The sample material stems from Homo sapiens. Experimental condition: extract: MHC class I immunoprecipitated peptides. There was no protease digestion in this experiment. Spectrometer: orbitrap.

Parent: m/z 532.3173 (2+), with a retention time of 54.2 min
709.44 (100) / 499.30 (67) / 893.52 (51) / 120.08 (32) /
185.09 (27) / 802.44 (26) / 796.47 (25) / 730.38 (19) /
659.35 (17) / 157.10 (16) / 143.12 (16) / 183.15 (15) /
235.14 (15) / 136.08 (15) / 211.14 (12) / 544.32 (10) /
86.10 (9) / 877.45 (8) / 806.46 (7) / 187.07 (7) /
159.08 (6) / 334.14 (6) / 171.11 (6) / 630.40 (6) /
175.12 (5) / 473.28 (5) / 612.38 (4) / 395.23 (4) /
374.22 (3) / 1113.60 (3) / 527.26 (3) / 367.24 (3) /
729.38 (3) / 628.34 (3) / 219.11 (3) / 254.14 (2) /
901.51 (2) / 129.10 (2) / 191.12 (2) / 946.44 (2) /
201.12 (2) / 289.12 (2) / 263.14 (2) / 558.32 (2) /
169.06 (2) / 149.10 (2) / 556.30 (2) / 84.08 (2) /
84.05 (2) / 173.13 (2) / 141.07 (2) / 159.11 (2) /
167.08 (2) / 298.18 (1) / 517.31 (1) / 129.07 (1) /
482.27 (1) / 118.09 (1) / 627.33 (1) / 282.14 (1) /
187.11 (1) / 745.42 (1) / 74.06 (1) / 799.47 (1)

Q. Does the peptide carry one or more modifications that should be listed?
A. No.

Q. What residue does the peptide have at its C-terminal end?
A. It is arginine (R).

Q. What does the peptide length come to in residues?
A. The peptide has 10 residues.

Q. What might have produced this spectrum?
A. AVPSPIPVQR [99%]

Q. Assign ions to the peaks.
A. 175.12 [y1], 499.30 [y4], 612.38 [y5], 709.44 [y6], 796.47 [y7], 893.52 [y8], 171.11 [b2], 482.27 [y4-NH3], 143.12 [a2], 157.10 [int PS-CO], 167.08 [int PS-H2O], 183.15 [int PI-CO], 185.09 [int PS], 211.14 [int PI], 282.14 [int PSP], 298.18 [int SPI], 395.23 [int PSPI], 84.05 [Q-NH3 immonium], 86.10 [L/I immonium]

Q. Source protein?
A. DNA-binding protein RFX7 (RFX7, Q2KHR2), residues 363 to 372.